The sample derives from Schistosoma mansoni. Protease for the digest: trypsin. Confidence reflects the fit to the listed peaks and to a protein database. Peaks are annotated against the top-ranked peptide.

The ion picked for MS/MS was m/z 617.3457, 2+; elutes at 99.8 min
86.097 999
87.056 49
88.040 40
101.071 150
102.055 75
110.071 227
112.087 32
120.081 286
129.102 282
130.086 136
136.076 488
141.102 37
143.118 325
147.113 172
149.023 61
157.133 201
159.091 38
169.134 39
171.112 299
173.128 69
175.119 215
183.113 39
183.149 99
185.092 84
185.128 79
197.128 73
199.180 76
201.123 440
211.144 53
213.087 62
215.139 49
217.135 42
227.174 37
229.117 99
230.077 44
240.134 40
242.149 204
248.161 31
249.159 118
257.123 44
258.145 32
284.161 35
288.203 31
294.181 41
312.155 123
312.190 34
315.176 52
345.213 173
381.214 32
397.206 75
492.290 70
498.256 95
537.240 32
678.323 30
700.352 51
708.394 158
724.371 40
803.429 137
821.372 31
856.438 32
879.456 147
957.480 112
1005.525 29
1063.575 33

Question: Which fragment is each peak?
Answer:
147.113	y1
397.206	y3
498.256	y4
708.394	y6
879.456	y8
1063.575	y10
171.112	b2
242.149	b3
129.102	y1-H2O
130.086	y1-NH3
143.118	a2
157.133	internal-IA-CO
183.149	internal-PL-CO
185.128	internal-IA
197.128	internal-LT-H2O
211.144	internal-PL
215.139	internal-LT
294.181	internal-PLT-H2O
312.190	internal-PLT
86.097	L/I immonium
87.056	N immonium
136.076	Y immonium

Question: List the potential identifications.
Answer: GIAIGNPLTSYK
Conf.: 99%